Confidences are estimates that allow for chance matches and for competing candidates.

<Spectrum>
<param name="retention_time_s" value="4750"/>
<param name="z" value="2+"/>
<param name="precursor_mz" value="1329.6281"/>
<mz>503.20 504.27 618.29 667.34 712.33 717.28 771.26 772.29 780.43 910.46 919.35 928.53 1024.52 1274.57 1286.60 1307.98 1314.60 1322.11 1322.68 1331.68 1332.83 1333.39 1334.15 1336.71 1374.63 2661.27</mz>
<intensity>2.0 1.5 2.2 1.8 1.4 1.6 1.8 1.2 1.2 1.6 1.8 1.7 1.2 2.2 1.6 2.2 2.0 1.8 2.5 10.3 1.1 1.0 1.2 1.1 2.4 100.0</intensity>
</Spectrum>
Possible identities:
* LGDNADMAMIELVDFNELYN[+0.9840]GGKK	75%
* other	25%
Observed mass: 2657.242 Da
Annotation:
- y5+, 504.27
- y6+, 667.34
- b7+, 717.28
- y7+, 780.43
- b9+, 919.35
- b12+, 1274.57

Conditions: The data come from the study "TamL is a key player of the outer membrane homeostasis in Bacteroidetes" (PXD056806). Species of origin: Flavobacterium johnsoniae. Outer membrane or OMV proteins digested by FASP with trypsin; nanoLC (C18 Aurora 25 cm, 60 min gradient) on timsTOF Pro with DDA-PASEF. The sample: medium: CYE medium. Enzyme used for proteolysis: trypsin. Acquired on timsTOF Pro.